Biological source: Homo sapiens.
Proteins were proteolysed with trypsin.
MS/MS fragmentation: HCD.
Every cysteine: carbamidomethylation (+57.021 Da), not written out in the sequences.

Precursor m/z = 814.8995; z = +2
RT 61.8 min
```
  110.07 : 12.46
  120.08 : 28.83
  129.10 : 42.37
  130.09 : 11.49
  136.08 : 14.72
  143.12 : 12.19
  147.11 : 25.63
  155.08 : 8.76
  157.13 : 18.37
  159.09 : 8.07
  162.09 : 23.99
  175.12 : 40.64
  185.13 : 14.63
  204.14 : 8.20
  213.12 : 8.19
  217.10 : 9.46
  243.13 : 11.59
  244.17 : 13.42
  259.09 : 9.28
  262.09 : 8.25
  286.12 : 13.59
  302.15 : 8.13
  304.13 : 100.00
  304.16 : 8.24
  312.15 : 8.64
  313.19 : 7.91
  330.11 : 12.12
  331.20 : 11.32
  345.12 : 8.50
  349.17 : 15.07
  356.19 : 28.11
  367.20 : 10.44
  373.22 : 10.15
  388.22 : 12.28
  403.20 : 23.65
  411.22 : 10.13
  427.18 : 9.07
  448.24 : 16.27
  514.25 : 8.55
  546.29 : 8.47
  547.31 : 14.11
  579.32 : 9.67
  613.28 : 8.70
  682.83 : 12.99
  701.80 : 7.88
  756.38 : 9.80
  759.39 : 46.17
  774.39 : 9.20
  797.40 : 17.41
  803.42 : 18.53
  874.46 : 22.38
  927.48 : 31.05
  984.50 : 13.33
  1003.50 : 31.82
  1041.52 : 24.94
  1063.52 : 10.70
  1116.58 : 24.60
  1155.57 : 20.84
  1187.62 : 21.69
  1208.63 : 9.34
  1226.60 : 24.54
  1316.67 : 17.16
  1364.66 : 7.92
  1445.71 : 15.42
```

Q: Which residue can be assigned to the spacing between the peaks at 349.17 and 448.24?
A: With a residue mass of 99.07, valine (V) matches the gap of 99.07.

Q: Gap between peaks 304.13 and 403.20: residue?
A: The spacing comes out at 99.07. That corresponds to valine (V), residue mass 99.07.

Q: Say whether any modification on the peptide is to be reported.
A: Yes, it is modified: acetylation on the N-terminus.

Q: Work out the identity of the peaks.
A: immonium F = 120.08, y1-H2O = 129.10, y1-NH3 = 130.09, y1 = 147.11, a1 = 162.09, b2-H2O = 286.12, b2 = 304.13, int. PDV = 312.15, y3 = 349.17, b3 = 403.20, int. PDVV = 411.22, y4 = 448.24, y5 = 547.31, int. PAPDVV = 579.32, int. PDVVSD = 613.28, y7 = 759.39, y9 = 927.48, y10 = 984.50, y11 = 1041.52, y12 = 1155.57, y13 = 1226.60

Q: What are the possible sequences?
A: [Acetyl]-FNVANGGPAPDVVSDK (prob. 99%)

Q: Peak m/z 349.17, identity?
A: The peak at m/z 349.17 is assigned to y3, which represents the last 3 residues (SDK), charge 1+.